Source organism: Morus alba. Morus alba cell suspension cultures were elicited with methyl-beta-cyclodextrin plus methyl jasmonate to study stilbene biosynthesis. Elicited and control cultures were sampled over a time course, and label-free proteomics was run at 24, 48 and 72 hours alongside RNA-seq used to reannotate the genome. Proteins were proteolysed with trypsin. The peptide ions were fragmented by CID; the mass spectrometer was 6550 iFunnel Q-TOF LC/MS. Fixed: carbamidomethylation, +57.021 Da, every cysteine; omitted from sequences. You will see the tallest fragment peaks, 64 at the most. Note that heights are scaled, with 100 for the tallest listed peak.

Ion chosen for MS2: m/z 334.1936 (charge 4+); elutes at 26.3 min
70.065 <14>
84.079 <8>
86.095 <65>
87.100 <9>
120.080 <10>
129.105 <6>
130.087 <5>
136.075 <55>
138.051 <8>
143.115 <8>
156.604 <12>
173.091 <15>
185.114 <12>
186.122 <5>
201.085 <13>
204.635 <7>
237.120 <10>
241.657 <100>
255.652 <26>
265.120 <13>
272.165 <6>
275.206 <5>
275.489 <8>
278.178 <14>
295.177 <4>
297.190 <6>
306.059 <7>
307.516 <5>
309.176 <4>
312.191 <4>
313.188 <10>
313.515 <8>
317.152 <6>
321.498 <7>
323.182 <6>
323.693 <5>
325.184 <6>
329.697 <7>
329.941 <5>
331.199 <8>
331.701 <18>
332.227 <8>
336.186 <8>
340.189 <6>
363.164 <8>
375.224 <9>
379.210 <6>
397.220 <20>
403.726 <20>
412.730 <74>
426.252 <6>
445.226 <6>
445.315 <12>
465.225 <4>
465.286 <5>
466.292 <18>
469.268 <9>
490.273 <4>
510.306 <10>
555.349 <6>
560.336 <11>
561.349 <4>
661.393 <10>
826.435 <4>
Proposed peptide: GKGPGLYTDIGKK (confident, 99%)
Modified residues: none | Formula: C60H100N16O18 | Calculated monoisotopic mass: 1332.7402 Da | Precursor error: +3.8 ppm | Share of listed intensity explained: 52% | Bond coverage: 9 of 12 | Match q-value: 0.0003
Assignments:
70.065 <14> [imm P]
84.079 <8> [none]
86.095 <65> [imm L/I]
87.100 <9> [imm L/I M+1]
120.080 <10> [none]
129.105 <6> [none]
130.087 <5> [y1-NH3]
136.075 <55> [imm Y]
138.051 <8> [none]
143.115 <8> [none]
156.604 <12> [none]
173.091 <15> [none]
185.114 <12> [none]
186.122 <5> [b2]
201.085 <13> [none]
204.635 <7> [none]
237.120 <10> [none]
241.657 <100> [none]
255.652 <26> [b6++]
265.120 <13> [internal-YT]
272.165 <6> [y5-NH3++]
275.206 <5> [y2]
275.489 <8> [y7+++]
278.178 <14> [none]
295.177 <4> [none]
297.190 <6> [none]
306.059 <7> [none]
307.516 <5> [none]
309.176 <4> [none]
312.191 <4> [none]
313.188 <10> [y8+++]
313.515 <8> [none]
317.152 <6> [none]
321.498 <7> [none]
323.182 <6> [none]
323.693 <5> [none]
325.184 <6> [none]
329.697 <7> [none]
329.941 <5> [precursor-NH3++++]
331.199 <8> [y6++]
331.701 <18> [none]
332.227 <8> [y3]
336.186 <8> [none]
340.189 <6> [none]
363.164 <8> [none]
375.224 <9> [none]
379.210 <6> [b5-H2O]
397.220 <20> [b5]
403.726 <20> [y7-H2O++]
412.730 <74> [y7++]
426.252 <6> [y12+++]
445.226 <6> [b9++]
445.315 <12> [y4]
465.225 <4> [none]
465.286 <5> [none]
466.292 <18> [none]
469.268 <9> [y8++]
490.273 <4> [none]
510.306 <10> [b6]
555.349 <6> [none]
560.336 <11> [y5]
561.349 <4> [none]
661.393 <10> [y6]
826.435 <4> [none]